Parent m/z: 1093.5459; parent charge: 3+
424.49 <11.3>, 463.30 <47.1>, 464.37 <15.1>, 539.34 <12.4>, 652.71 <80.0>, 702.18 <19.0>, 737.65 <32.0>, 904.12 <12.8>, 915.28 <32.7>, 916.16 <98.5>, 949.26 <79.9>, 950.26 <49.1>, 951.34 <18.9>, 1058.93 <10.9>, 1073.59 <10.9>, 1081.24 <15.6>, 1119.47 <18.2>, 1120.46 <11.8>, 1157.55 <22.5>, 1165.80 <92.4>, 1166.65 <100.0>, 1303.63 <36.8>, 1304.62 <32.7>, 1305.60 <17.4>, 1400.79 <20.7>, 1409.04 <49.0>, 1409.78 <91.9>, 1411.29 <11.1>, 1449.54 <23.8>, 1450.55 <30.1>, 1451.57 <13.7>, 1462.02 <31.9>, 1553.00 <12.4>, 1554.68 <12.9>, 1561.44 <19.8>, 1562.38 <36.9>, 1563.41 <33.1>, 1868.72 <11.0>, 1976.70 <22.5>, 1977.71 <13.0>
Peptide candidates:
1. (tmt)-QTSC(cam)QDGLSQDLNEAVPETERLDSK(tmt) (very likely)
Monoisotopic mass: 3277.6138 Da | Matched intensity: 49% | Cleavages seen: 9 of 24 | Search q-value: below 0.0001 | Protein: Neurabin-1 (Ppp1r9a, H3BJD6) | Protein's organism: Mus musculus | Observed mass: 3277.616 Da
Ions assigned: 1165.80 y(19)++, 652.71 y(9)++, 949.26 b(6), 950.26 b(6) iso1, 1409.04 b(23)++, 463.30 y(2), 1303.63 y(9), 915.28 y(14)++, 1304.62 y(9) iso1, 737.65 y(11)++, 1449.54 b(11), 702.18 y(10)++, 1119.47 b(8), 464.37 y(2) iso1, 539.34 y(7)++, 1120.46 b(8) iso1, 424.49 y(5)++

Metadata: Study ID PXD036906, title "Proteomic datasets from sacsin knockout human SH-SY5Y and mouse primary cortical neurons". Sample: Mus musculus. Protease used: trypsin. The method of fragmentation was CID. The fragment scans are low resolution (about ±0.5 m/z).